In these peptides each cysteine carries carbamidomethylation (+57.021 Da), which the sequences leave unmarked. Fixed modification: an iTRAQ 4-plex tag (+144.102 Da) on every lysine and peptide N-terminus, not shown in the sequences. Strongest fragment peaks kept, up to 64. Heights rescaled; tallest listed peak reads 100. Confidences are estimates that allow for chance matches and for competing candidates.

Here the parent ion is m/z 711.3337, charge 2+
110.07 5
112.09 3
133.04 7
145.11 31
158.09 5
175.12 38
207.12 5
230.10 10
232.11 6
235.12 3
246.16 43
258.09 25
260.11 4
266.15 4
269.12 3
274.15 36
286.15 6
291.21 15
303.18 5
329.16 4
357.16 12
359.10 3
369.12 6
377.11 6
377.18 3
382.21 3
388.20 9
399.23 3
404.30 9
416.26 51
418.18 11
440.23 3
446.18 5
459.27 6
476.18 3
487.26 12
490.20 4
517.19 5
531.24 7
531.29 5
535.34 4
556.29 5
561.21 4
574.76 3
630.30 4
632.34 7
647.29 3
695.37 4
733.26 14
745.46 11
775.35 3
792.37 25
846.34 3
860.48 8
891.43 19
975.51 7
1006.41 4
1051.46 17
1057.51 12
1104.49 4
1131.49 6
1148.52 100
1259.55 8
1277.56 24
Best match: EPCVCTDLQR
Posterior probability: 99%
Not ruled out: n/a
Modifications: only the fixed ones; Formula: C54[13C]3H96N17[15N]O20S2; Monoisotopic mass: 1420.6561 Da; Precursor error: -2.3 ppm; Intensity explained: 72%; Bonds covered: 9 of 9; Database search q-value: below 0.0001; Protein match: Isoform 2 of Triosephosphate isomerase (Tpi1, P17751-2); Position in protein: 36-45; Neutral mass: 1420.653 Da
What each peak is:
* 112.09 = imm. R-NH3
* 133.04 = imm. C(cam)
* 145.11 = tag ion
* 158.09 = y1-NH3
* 175.12 = y1
* 230.10 = int(PC-CO)
* 232.11 = int(CV-CO)
* 246.16 = a1
* 258.09 = int(PC)
* 260.11 = int(CV)
* 274.15 = b1
* 286.15 = y2-NH3
* 303.18 = y2
* 357.16 = int(PCV)
* 359.10 = int(CTD-H2O)
* 377.11 = int(CTD)
* 399.23 = y3-NH3
* 416.26 = y3
* 476.18 = int(VCTD)
* 490.20 = int(CTDL)
* 517.19 = int(PCVC)
* 531.24 = b3
* 531.29 = y4
* 574.76 = y9^2
* 630.30 = b4
* 632.34 = y5
* 733.26 = int(PCVCTD)
* 775.35 = y6-NH3
* 792.37 = y6
* 891.43 = y7
* 1006.41 = b7
* 1051.46 = y8
* 1131.49 = y9-NH3
* 1148.52 = y9

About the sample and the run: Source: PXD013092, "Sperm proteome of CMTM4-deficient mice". The sample was prepared from Mus musculus. Conditions of this sample: material: sperm; itraq mix: Cmtm4 knockout and wild type. The digesting enzyme was trypsin. Measurements were performed with Q Exactive as the instrument.